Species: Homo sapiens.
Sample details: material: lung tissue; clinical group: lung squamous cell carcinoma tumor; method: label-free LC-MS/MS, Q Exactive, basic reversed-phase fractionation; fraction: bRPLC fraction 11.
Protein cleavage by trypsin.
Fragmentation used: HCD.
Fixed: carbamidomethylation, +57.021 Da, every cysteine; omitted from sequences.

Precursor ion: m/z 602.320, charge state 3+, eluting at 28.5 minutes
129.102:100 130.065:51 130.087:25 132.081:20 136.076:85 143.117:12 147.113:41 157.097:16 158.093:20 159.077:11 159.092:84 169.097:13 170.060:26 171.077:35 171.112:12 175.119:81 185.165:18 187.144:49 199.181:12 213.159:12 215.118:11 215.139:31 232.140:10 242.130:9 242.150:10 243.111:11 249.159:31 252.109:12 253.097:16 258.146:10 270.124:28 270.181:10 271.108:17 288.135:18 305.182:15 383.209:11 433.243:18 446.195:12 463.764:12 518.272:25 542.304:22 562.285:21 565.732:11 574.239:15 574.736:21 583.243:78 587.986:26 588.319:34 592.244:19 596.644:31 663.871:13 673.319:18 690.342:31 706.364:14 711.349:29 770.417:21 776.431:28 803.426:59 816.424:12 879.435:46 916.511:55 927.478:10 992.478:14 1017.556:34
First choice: [Carbamyl]-RASALIDRPAPYFER - 99%
PTMs: carbamylation on the N-terminus
Cleavages seen: 7 of 14
Species: Homo sapiens
Order taken from the database: A2-A4, I6-D7, P9-A10, P11-E14
Identified fragments: 136.076 -> imm. Y | 158.093 -> y1-NH3 | 175.119 -> y1 | 215.118 -> b4++ | 463.764 -> b8++ | 518.272 -> y8++ | 542.304 -> b5 | 596.644 -> prec-NH3+++ | 711.349 -> y5 | 770.417 -> b7 | 803.426 -> y14++ | 879.435 -> y7